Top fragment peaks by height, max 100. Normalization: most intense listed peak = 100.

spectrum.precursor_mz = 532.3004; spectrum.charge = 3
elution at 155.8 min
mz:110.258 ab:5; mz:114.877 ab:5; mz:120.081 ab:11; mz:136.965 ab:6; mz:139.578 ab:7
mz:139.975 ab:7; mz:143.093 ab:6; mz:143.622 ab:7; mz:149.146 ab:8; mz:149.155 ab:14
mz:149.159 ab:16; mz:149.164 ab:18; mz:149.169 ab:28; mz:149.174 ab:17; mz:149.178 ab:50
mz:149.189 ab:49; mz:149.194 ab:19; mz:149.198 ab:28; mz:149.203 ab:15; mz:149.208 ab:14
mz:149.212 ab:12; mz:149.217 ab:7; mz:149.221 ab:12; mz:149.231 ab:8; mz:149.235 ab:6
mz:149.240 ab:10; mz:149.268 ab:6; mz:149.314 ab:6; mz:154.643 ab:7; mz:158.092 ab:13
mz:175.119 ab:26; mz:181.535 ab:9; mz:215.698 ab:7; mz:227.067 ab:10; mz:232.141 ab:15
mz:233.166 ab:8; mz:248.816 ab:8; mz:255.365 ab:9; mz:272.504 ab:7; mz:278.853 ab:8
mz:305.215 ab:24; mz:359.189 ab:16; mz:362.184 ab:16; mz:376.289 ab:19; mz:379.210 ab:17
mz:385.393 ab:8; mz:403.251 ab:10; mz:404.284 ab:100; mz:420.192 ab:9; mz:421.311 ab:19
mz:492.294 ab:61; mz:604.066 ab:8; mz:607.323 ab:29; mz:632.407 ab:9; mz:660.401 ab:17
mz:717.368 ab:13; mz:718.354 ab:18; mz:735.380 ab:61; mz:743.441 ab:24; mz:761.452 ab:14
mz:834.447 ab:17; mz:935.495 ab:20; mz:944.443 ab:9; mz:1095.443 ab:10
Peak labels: 175.12 [y1+ +R], 232.14 [y2+ +G], 379.21 [y3+ +F], 492.29 [y4+ +L], 607.32 [y5+ +D], 735.38 [y6+ +Q], 834.45 [y7+ +V], 935.50 [y8+ +T], 404.28 [b1+ +(+304.21)-V], 660.40 [b3+ +QQ], 761.45 [b4+ +T], 158.09 [y1-NH3+], 362.18 [y3-NH3+], 717.37 [y6-H2O+], 718.35 [y6-NH3+], 359.19 [y6-H2O++], 743.44 [b4-H2O+], 376.29 [a1+], 632.41 [a3+], 120.08 [immonium F], 305.22 [whole tag]
Call: (+304.21)-VQQTVQDLFGR (confident, 99%)
Bonds covered: 9 of 10
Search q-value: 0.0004
From protein: Stress-70 protein, mitochondrial (Hspa9, P38647)
Residues: 395-405
Observed mass: 1593.879 Da
Residues the ladder does not order: none

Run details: The sample under study is from Mus musculus. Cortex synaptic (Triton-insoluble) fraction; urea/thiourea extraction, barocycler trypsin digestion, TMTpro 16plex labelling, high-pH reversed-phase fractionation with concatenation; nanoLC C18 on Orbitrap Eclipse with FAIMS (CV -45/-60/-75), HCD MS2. Sample conditions: strain: Ts65Dn x B6C3F1 offspring; material: cerebral cortex synaptic fraction; extract: Triton-insoluble synaptic fraction. The digest was prepared with trypsin.